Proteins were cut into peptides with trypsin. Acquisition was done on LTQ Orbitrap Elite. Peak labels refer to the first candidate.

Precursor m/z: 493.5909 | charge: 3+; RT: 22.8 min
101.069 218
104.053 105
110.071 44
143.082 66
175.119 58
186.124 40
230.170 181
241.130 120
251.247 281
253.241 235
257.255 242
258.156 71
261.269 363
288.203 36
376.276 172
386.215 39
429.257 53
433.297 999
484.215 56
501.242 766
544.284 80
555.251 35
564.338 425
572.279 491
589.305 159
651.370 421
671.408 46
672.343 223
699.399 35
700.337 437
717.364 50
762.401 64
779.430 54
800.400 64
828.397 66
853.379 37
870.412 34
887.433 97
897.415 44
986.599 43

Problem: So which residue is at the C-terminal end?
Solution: K, lysine.

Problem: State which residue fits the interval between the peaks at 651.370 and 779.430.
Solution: Spacing 128.060 -> glutamine (Q), residue mass 128.059.

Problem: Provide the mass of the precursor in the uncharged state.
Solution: Result 1477.751 Da; calc: (m/z − 1.00728) × 3.

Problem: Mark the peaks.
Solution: [(104.053, "imm M"), (230.170, "cleaved tag"), (241.130, "b2-NH3"), (258.156, "b2"), (376.276, "y1"), (386.215, "b3"), (433.297, "y2"), (484.215, "b4-NH3"), (501.242, "b4"), (544.284, "a5"), (555.251, "b5-NH3"), (564.338, "y3"), (572.279, "b5"), (651.370, "y4"), (672.343, "a6"), (700.337, "b6"), (762.401, "y5-NH3"), (779.430, "y5"), (800.400, "a7"), (828.397, "b7"), (897.415, "b8-H2O")]

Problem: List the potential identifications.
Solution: TRQDAQQSMGK[TMT6plex] (very high)